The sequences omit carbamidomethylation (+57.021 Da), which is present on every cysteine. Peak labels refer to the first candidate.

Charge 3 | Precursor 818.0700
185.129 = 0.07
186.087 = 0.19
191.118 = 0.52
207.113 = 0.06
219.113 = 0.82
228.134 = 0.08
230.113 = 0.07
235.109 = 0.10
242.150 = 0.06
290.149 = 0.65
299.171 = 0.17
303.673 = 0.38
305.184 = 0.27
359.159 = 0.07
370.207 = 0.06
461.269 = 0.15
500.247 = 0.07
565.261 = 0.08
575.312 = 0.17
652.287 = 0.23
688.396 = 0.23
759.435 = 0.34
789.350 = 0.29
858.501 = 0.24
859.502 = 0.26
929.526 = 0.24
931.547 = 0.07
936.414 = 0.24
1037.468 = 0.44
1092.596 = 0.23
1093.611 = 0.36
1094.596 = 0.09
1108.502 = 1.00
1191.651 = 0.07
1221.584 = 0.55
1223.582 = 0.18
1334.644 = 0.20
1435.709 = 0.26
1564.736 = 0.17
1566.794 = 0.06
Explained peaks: y4 565.261 | y5 +S 652.287 | y6 +H 789.350 | y7 +F 936.414 | y8 +T 1037.468 | y9 +A 1108.502 | y10 +I 1221.584 | y12 +TL 1435.709 | y13 +E 1564.736 | b2 +AF 219.113 | b3 +A 290.149 | b5-NH3 500.247 | a2 191.118 | internal AL 185.129 | internal NA 186.087 | internal LN 228.134 | internal TQ 230.113 | internal ALN 299.171 | internal ALNA 370.207
Peptide: AFALNAATQETLIATFHSMCVR, 0.90
Mass error: -6.4 ppm
Cleavages seen: 11 of 21
Protein's organism: Streptococcus mutans
Measured neutral mass: 2451.188 Da

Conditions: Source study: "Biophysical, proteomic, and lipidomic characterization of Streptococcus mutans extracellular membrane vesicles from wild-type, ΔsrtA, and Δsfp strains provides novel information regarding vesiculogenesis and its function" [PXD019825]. The sample was obtained from Streptococcus mutans serotype C. Recorded for this sample: material: cytoplasmic membrane; medium: Terleckyj defined medium; genotype: wild type. The sample was digested using trypsin. Which instrument? Q Exactive HF.